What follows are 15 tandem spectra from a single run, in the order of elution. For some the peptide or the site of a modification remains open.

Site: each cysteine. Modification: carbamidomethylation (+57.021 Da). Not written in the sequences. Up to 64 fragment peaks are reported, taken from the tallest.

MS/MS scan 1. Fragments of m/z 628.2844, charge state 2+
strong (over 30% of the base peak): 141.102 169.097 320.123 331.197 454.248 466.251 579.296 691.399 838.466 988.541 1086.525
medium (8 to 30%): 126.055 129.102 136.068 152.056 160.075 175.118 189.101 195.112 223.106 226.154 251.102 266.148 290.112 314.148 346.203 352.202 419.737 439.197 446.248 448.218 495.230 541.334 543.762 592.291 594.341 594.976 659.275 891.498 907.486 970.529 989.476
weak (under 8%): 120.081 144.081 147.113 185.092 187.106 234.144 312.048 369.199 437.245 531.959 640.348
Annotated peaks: imm(F) (120.081); y1 (175.118); a2 (223.106); int PK (226.154); b2 (251.102); b3-H3PO4 (320.123); y6(2+) (346.203); y3 (369.199); y7(2+) (419.737); y8-H3PO4(2+) (454.248); y4 (466.251); p-H3PO4(2+) (579.296); y5 (594.341); y6 (691.399); y7 (838.466); y8-H3PO4 (907.486)
Sequence: SYS[+79.9663]FPKPGHR - confident, 99%
PTMs: phosphorylation on S3 | Calculated monoisotopic mass: 1254.5547 Da | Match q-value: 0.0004 | Protein match: Tyrosine-protein kinase SYK (SYK, P43405) | Location: 295-304 | Observed mass: 1254.554 Da

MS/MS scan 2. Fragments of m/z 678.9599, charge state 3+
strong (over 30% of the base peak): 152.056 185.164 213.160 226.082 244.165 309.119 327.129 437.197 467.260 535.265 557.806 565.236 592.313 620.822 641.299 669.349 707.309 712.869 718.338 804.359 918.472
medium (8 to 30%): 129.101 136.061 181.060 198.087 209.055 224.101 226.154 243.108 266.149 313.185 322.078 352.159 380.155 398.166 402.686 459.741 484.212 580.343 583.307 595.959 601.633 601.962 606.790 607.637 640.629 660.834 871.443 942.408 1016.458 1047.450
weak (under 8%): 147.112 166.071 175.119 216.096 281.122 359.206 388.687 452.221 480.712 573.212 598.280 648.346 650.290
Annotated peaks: y1-H2O (129.101); y1 (147.112); int NT-H2O (198.087); int NT (216.096); b2-NH3 (226.082); y2-H2O (226.154); b2 (243.108); y2 (244.165); y3-H3PO4 (313.185); int PGS[+79.9663] (322.078); b3-NH3 (327.129); y7-H3PO4(2+) (359.206); b4-NH3 (398.166); int NSHL (452.221); y9-H3PO4(2+) (459.741); y5-H3PO4 (467.260); b5-H2O (484.212); y11-H3PO4(2+) (557.806); y5 (565.236); y6-H3PO4 (580.343); y11-NH3(2+) (598.280); y11(2+) (606.790); y12-H3PO4(2+) (641.299); int PVNSHL (648.346); y14-H3PO4(2+) (718.338); y9-H3PO4 (918.472); y9 (1016.458)
Sequence: QNTASPGS[+79.9663]PVNSHLPGS[+79.9663]PK - confident, 98%
PTMs: phosphorylation on S8 and phosphorylation on S17 | Calculated monoisotopic mass: 2033.8609 Da | Protein match: PH and SEC7 domain-containing protein 4 (PSD4, Q8NDX1) | Location: 127-145 | Observed mass: 2033.858 Da

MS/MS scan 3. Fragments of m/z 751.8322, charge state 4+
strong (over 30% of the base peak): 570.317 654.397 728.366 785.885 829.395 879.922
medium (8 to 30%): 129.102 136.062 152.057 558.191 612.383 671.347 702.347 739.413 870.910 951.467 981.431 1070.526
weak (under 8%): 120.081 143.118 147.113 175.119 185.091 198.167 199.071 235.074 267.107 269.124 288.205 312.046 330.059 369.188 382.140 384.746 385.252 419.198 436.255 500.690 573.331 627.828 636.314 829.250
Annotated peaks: y1 (175.119); b2-NH3 (199.071); int EH (267.107); int PNG (269.124); y2 (288.205); y6(2+) (384.746); b10-H2O(2+) (558.191); y10(2+) (570.317); y5 (612.383); y11(2+) (627.828); y12(2+) (671.347); y13(2+) (728.366); y14(2+) (785.885); y15(2+) (829.395); y16-H2O(2+) (870.910); y16(2+) (879.922); y20(2+) (1070.526)
Sequence: QSSEEHS[+79.9663]PNGLTSDNSDGQGERPLNLR - tentative, 60%; alternatively QSS[+79.9663]EEHSPNGLTSDNSDGQGERPLNLR - doubtful, 25%; alternatively QS[+79.9663]SEEHSPNGLTSDNSDGQGERPLNLR - doubtful, 5%
Protein match: NGFI-A-binding protein 1 (NAB1, Q13506) | Location: 401-427 | Observed mass: 3003.300 Da

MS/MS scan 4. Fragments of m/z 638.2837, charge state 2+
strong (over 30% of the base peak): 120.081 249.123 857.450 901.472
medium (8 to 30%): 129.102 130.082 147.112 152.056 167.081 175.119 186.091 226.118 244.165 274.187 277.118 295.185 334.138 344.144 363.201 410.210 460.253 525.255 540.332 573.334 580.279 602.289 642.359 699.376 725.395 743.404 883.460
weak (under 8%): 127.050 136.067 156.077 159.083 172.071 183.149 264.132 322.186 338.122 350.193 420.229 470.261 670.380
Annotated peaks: imm(F) (120.081); y1 (175.119); a2 (249.123); y2 (274.187); b2 (277.118); b3 (334.138); y4 (460.253); y5 (573.334); y6-H3PO4 (642.359); y7-H3PO4 (743.404); y9-H3PO4 (901.472)
Sequence: FEGTTS[+79.9663]LGEVR - fairly confident, 95%
PTMs: phosphorylation on S6 | Calculated monoisotopic mass: 1274.5544 Da | Protein match: Vacuolar protein sorting-associated protein 26B (VPS26B, Q4G0F5) | Location: 314-324 | Observed mass: 1274.553 Da

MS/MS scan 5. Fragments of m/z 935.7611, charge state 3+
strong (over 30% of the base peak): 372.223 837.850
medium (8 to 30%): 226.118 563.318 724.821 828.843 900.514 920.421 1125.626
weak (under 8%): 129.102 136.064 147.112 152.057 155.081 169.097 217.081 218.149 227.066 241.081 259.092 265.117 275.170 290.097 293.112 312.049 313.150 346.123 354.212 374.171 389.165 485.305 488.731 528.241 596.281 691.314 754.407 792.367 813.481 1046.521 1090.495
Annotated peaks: y1-H2O (129.102); y1 (147.112); int PG (155.081); int SE (217.081); y2 (218.149); int PQ (226.118); int EE-H2O (241.081); int EE (259.092); y3 (275.170); int PQS (313.150); int SEE (346.123); y4-H2O (354.212); y4 (372.223); y5 (485.305); int PQSSQ (528.241); y11(2+) (563.318); b5 (691.314); b6 (792.367); y8 (813.481); y9 (900.514); b7 (920.421); b9-H3PO4 (1090.495); y11 (1125.626)
Sequence: YRDQQTQTS[+79.9663]FSEEPQSSQLLPGAK - tentative, 45%; alternatively YRDQQTQTSFS[+79.9663]EEPQSSQLLPGAK - doubtful, 35%; alternatively YRDQQTQT[+79.9663]SFSEEPQSSQLLPGAK - doubtful, 20%
Protein match: Junctional cadherin 5-associated protein (JCAD, Q9P266) | Location: 686-709 | Observed mass: 2804.261 Da

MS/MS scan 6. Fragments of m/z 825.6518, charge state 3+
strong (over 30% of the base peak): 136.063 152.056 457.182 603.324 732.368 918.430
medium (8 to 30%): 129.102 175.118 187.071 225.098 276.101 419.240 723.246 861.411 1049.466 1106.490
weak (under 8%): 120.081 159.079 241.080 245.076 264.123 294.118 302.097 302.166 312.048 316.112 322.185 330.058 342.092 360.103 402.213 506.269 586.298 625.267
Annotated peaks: imm(F) (120.081); y1 (175.118); int EG (187.071); b2 (225.098); int ED (245.076); b3-H3PO4 (294.118); int DEG (302.097); y5(2+) (302.166); int GEE (316.112); y2 (322.185); int EDD-H2O (342.092); int EDD (360.103); y3-NH3 (402.213); y3 (419.240); b4-H3PO4 (457.182); y4 (506.269); y5-NH3 (586.298); y5 (603.324); b6-H3PO4 (625.267); b6 (723.246); y6 (732.368); y7 (861.411); y8 (918.430); y9 (1049.466); y10 (1106.490)
Sequence: HSS[+79.9663]YPAGTEDDEGMGEEPSPFR - fairly confident, 90%
PTMs: phosphorylation on S3 | Calculated monoisotopic mass: 2473.9370 Da | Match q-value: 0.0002 | Protein match: Bcl2-associated agonist of cell death (BAD, Q92934) | Location: 73-94 | Observed mass: 2473.934 Da

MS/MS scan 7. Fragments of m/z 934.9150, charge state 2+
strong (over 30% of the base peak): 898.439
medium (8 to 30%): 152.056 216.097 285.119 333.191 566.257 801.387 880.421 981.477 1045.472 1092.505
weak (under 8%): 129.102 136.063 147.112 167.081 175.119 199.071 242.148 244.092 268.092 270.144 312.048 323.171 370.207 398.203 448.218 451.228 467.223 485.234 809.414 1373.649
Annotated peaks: y1-H2O (129.102); y1 (147.112); b2-NH3 (199.071); b2 (216.097); int LQ (242.148); int QD (244.092); b3-H3PO4 (285.119); int PPQ (323.171); y2 (333.191); b4-H3PO4 (398.203); y3 (448.218); int PPQQ (451.228); b5-H3PO4 (485.234); int PPQQD (566.257); y6 (801.387); y7-H2O (880.421); y7 (898.439); y8-CH4SO (981.477); y8 (1045.472); y11 (1373.649)
Sequence: SQS[+79.9663]LSLQM[+15.9949]PPQQDWK - fairly confident, 95%
PTMs: phosphorylation on S3 and oxidation on M8 | Calculated monoisotopic mass: 1867.8176 Da | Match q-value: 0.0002 | Protein match: AMP deaminase 3 (AMPD3, Q01432) | Location: 83-97 | Observed mass: 1867.815 Da

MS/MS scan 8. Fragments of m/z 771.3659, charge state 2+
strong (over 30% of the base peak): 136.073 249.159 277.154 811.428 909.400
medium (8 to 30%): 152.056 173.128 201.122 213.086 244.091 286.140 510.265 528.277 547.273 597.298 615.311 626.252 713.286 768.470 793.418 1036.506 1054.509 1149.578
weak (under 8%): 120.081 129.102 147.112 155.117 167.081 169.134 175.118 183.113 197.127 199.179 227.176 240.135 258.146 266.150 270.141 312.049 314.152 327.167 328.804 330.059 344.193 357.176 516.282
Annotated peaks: y1-H2O (129.102); y1 (147.112); int PV-CO (169.134); int PV (197.127); int LL-CO (199.179); int LL (227.176); int GDA (244.091); a2 (249.159); y2-NH3 (258.146); b2 (277.154); int LGD (286.140); y3-H3PO4 (344.193); int LGDA (357.176); y5-H3PO4 (528.277); b6-H2O (615.311); y5 (626.252); y6 (713.286); b8-H2O (811.428); y8 (909.400); y11-H3PO4 (1054.509)
Sequence: YLLGDAPVSPSS[+79.9663]QK - leaning, 80%; alternatively YLLGDAPVSPS[+79.9663]SQK - doubtful, 20%
Protein match: Telomeric repeat-binding factor 2-interacting protein 1 (TERF2IP, Q9NYB0) | Location: 195-208 | Observed mass: 1540.717 Da

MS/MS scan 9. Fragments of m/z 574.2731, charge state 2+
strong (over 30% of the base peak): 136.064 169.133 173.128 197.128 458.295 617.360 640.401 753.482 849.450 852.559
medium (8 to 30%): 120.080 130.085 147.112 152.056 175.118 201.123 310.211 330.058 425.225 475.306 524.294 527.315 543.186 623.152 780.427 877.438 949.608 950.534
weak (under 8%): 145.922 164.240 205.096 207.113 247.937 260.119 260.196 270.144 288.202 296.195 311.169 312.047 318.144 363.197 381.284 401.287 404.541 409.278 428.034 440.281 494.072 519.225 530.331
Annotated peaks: a2 (173.128); y1 (175.118); b2 (201.123); b3-H3PO4 (270.144); y2 (288.202); y3 (401.287); y7-H3PO4(2+) (425.225); y4 (530.331); y5 (617.360); y6 (780.427); y7-H3PO4 (849.450)
Sequence: SLS[+79.9663]YSEILR - confident, 99%
PTMs: phosphorylation on S3 | Calculated monoisotopic mass: 1146.5322 Da | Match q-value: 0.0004 | Protein match: Engulfment and cell motility protein 2 (ELMO2, Q96JJ3) | Location: 501-509 | Observed mass: 1146.532 Da

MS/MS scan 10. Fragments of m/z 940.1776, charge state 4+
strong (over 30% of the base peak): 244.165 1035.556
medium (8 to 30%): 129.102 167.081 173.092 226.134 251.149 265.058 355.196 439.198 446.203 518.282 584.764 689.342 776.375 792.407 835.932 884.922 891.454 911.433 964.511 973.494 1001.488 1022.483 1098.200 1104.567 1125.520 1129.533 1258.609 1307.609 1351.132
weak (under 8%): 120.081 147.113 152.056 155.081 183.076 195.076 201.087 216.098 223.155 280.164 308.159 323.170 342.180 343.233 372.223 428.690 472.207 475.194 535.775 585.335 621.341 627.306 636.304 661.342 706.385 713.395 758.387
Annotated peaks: imm(F) (120.081); y1-H2O (129.102); y1 (147.113); a2 (173.092); b2-H2O (183.076); b2 (201.087); int SQ (216.098); int IH-CO (223.155); y2 (244.165); int IH (251.149); int PS[+79.9663] (265.058); int PPQ (323.170); y3-NH3 (355.196); y3 (372.223); int PS[+79.9663]PL (475.194); y9(2+) (518.282); y5 (585.335); y6 (713.395); y15-H3PO4(2+) (835.932); y15(2+) (884.922); y17-H3PO4(2+) (973.494); y17(2+) (1022.483); y9 (1035.556)
Sequence: EAPS[+79.9663]PLMIHSPQMSQFQSLTHQS[+79.9663]PPQQNVQPK - tentative, 40%; alternatively EAPSPLMIHS[+79.9663]PQMSQFQSLTHQS[+79.9663]PPQQNVQPK - doubtful, 30%
Observed mass: 3756.681 Da

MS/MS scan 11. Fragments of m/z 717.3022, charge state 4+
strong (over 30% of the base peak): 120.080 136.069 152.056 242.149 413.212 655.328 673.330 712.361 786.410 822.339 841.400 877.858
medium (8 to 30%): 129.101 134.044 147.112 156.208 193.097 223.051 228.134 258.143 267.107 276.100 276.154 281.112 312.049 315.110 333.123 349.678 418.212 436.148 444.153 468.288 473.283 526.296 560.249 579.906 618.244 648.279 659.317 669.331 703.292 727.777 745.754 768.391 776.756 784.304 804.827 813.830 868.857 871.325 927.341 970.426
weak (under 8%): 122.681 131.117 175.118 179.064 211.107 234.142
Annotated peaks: y1-H2O (129.101); y1 (147.112); b2-NH3 (211.107); b2 (228.134); y2-H2O (258.143); int SGM (276.100); y2 (276.154); int SGMG (333.123); y3 (413.212); y4 (526.296); b6 (560.249); b7-H2O (655.328); b7 (673.330); y6 (712.361); y12(2+) (745.754); b8 (786.410); y7 (841.400); y15-H3PO4(2+) (871.325)
Sequence: VQSGMGLILQGYES[+79.9663]GS[+79.9663]EEEGEIHEK - leaning, 70%; alternatively VQSGMGLILQGY[+79.9663]ES[+79.9663]GSEEEGEIHEK - doubtful, 20%; alternatively VQSGMGLILQGY[+79.9663]ESGS[+79.9663]EEEGEIHEK - doubtful, 10%
Protein match: Serine/threonine-protein kinase PRP4 homolog (PRP4K, Q13523) | Location: 129-153 | Observed mass: 2865.180 Da

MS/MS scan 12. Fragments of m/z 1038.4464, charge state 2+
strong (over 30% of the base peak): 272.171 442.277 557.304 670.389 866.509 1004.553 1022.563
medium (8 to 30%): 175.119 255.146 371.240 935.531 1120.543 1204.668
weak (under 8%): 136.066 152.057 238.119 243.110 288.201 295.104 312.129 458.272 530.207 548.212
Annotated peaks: y1 (175.119); int NQ (243.110); y2-NH3 (255.146); y2 (272.171); y3 (371.240); y4 (442.277); b6-H2O (530.207); b6 (548.212); y5 (557.304); y6 (670.389); y8 (866.509); y9-H3PO4 (935.531); y10-H3PO4 (1022.563); y10 (1120.543)
Sequence: AGMSSNQS[+79.9663]ISS[+79.9663]PVLDAVPR - leaning, 65%; alternatively AGMSS[+79.9663]NQSISS[+79.9663]PVLDAVPR - doubtful, 15%; alternatively AGMS[+79.9663]SNQSISS[+79.9663]PVLDAVPR - doubtful, 15%
Protein match: Serine/arginine repetitive matrix protein 2 (SRRM2, Q9UQ35) | Location: 1394-1412 | Observed mass: 2074.878 Da

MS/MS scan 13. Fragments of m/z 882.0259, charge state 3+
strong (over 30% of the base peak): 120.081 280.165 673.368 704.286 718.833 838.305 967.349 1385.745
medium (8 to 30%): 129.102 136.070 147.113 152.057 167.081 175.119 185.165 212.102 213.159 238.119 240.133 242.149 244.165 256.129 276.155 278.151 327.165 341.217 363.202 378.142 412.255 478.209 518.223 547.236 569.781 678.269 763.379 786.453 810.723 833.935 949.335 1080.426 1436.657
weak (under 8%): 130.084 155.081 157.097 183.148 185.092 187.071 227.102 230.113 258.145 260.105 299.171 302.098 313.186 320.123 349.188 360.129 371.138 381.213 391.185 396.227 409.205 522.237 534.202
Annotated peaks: imm(F) (120.081); y1-H2O (129.102); y1-NH3 (130.084); y1 (147.113); a2 (185.165); b2 (213.159); int PTG-H2O (238.119); int PTG (256.129); y2-H2O (258.145); int AMG (260.105); y2 (276.155); int DAD (302.098); int LQA (313.186); int GFD (320.123); b3 (341.217); y3 (391.185); b4 (412.255); y4 (478.209); int PTGFD (518.223); int IECM (534.202); y5-H3PO4 (547.236); y6-H3PO4 (678.269); b7 (763.379); y7-H3PO4 (838.305); y8-H3PO4 (967.349); y9-H3PO4 (1080.426)
Sequence: VLQAMGYPTGFDADIECMS[+79.9663]SDEK - fairly confident, 90%; alternatively VLQAMGYPTGFDADIECMSS[+79.9663]DEK - doubtful, 5%
PTMs: phosphorylation on S19 | Calculated monoisotopic mass: 2643.0580 Da | Protein match: Spermatid perinuclear RNA-binding protein (STRBP, Q96SI9) | Location: 447-469 | Observed mass: 2643.056 Da

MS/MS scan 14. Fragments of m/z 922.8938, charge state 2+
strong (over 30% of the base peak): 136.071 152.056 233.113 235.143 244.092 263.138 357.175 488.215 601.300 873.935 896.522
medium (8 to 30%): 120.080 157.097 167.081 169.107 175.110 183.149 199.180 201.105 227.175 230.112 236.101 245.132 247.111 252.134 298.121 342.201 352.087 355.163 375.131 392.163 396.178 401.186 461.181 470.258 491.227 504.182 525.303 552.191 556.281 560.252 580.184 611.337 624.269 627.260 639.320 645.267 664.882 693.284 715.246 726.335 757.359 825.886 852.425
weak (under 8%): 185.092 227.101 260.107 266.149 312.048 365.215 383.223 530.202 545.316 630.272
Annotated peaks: a2 (199.180); b2 (227.175); y2 (233.113); b3 (342.201); y3 (396.178); b4 (470.258); b5 (601.300); y5 (624.269); y6-H2O (693.284); b8-H3PO4 (852.425)
Sequence: ILDQMPAT[+79.9663]PSSPMYVD - tentative, 55%; alternatively ILDQMPATPSS[+79.9663]PMYVD - doubtful, 30%; alternatively ILDQMPATPS[+79.9663]SPMYVD - doubtful, 10%
Protein match: Dual specificity mitogen-activated protein kinase kinase 4 (MAP2K4, P45985) | Location: 384-399 | Observed mass: 1843.773 Da

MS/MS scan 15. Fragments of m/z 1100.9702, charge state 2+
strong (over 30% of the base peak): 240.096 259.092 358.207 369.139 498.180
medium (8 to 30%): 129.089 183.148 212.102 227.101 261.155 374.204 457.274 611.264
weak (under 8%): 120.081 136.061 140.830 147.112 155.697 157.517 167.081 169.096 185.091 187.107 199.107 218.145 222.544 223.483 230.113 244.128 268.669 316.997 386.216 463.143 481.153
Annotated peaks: imm(F) (120.081); y1 (147.112); a2 (212.102); b2 (240.096); y2-NH3 (244.128); int EE (259.092); y2 (261.155); y3 (358.207); b3 (369.139); int PIY (374.204); y4 (457.274); b4-NH3 (481.153); b4 (498.180); b5 (611.264)
Sequence: [-17.0265]-QQEELPIYSS[+79.9663]DFEDVPNK - doubtful, 35%; alternatively [-17.0265]-QQEELPIYS[+79.9663]SDFEDVPNK - doubtful, 35%; alternatively [-17.0265]-QQEELPIY[+79.9663]SSDFEDVPNK - doubtful, 15%
Protein match: Histone-lysine N-methyltransferase SETD2 (SETD2, Q9BYW2) | Location: 1198-1215 | Observed mass: 2199.926 Da

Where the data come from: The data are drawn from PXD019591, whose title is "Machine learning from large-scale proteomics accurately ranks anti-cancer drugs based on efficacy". Sample from Homo sapiens. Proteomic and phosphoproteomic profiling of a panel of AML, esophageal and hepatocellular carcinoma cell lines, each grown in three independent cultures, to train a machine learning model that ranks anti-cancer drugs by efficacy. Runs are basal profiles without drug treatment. Conditions of this sample: material: cancer cell line. Protease for the digest: trypsin. Note that the instrument was Q Exactive Plus.